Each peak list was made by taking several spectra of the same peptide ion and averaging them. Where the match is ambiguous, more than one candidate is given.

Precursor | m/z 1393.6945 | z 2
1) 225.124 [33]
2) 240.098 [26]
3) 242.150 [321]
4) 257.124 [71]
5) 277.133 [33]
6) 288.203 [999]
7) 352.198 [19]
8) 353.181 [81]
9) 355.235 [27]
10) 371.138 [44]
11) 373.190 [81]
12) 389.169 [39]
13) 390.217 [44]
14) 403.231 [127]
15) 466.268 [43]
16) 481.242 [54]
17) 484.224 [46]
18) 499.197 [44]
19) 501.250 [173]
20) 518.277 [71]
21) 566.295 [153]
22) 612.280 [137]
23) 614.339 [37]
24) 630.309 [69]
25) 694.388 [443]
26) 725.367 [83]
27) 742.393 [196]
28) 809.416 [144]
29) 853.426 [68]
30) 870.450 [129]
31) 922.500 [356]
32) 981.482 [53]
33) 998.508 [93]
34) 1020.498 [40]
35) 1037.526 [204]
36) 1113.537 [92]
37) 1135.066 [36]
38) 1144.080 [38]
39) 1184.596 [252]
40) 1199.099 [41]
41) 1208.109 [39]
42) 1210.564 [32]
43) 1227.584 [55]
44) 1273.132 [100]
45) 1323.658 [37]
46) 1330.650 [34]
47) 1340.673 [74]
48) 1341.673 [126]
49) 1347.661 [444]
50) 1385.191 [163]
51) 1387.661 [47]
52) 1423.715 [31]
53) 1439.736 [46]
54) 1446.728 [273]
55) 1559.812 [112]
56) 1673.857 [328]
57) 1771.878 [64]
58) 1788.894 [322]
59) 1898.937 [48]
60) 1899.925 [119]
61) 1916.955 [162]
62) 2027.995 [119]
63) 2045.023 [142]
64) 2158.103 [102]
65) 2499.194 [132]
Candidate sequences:
  LQMQQLQQN[+0.9840]NIVYFDLDKYDIR (prob. 0.98)
Molecular formula: C124H192N32O39S
Calculated mass: 2785.3745 Da
Species: Escherichia coli
Order not shown by the fragments: L1-Q2, I21-R22
Marked peaks: 225.124 is b2-NH3+; 242.150 is b2+; 257.124 is internal-QQ; 288.203 is y2+; 373.190 is b3+; 403.231 is y3+; 484.224 is b4-NH3+; 501.250 is b4+; 566.295 is y4+; 612.280 is b5-NH3+; 694.388 is y5+; 725.367 is b6-NH3+; 742.393 is b6+; 809.416 is y6+; 853.426 is b7-NH3+; 870.450 is b7+; 922.500 is y7+; 981.482 is b8-NH3+; 998.508 is b8+; 1020.498 is y8-NH3+; 1037.526 is y8+; 1113.537 is b9+; 1135.066 is y18-NH3++; 1184.596 is y9+; 1199.099 is y19-NH3++; 1210.564 is b10-NH3+; 1227.584 is b10+; 1273.132 is y20++; 1340.673 is b11+; 1347.661 is y10+; 1385.191 is precursor-NH3++; 1439.736 is b12+; 1446.728 is y11+; 1559.812 is y12+; 1673.857 is y13+; 1788.894 is y14+; 1898.937 is y15-H2O+; 1899.925 is y15-NH3+; 1916.955 is y15+; 2158.103 is y17+; 2499.194 is b20+

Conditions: The specimen is from Escherichia coli. Fragmentation method: HCD.